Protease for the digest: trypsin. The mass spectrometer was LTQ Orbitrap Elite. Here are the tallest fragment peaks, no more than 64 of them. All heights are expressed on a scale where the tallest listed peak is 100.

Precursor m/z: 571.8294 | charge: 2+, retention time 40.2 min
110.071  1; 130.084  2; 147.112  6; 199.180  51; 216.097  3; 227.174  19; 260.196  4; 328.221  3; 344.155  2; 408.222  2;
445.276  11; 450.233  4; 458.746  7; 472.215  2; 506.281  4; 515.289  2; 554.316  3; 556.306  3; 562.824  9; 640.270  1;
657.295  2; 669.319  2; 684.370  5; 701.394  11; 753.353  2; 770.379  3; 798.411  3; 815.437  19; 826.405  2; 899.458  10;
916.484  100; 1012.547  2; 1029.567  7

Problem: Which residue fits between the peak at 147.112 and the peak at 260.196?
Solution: Gap: 113.084 | Match: leucine or isoleucine (L/I) | Residue mass: 113.084

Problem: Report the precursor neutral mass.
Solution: In daltons, 1141.644, from (m/z − 1.00728) × 2.

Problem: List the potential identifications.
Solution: LITNQQGQIK [0.99]

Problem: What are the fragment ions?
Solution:
m/z 147.112: y1
m/z 260.196: y2
m/z 445.276: y4
m/z 701.394: y6
m/z 815.437: y7
m/z 408.222: y7^2
m/z 916.484: y8
m/z 458.746: y8^2
m/z 1029.567: y9
m/z 515.289: y9^2
m/z 227.174: b2
m/z 328.221: b3
m/z 130.084: y1-NH3
m/z 556.306: y5-NH3
m/z 684.370: y6-NH3
m/z 798.411: y7-NH3
m/z 899.458: y8-NH3
m/z 450.233: y8-NH3^2
m/z 1012.547: y9-NH3
m/z 506.281: y9-H2O^2
m/z 199.180: a2
m/z 562.824: p-H2O^2
m/z 216.097: internal TN
m/z 344.155: internal TNQ
m/z 472.215: internal TNQQ

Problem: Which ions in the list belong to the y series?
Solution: y1, y2, y4, y6, y7, y8 and y9.

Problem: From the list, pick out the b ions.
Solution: b2 and b3.

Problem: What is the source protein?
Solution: Uncharacterized protein (POCTA_138.1.T1070186, A0A8S1WZQ4, Paramecium octaurelia), residues 824 to 833 (other genes whose proteins hold it: 1).

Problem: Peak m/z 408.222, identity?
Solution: The ion at m/z 408.222 is y7^2, corresponding to the last 7 residues (NQQGQIK), charge 2+.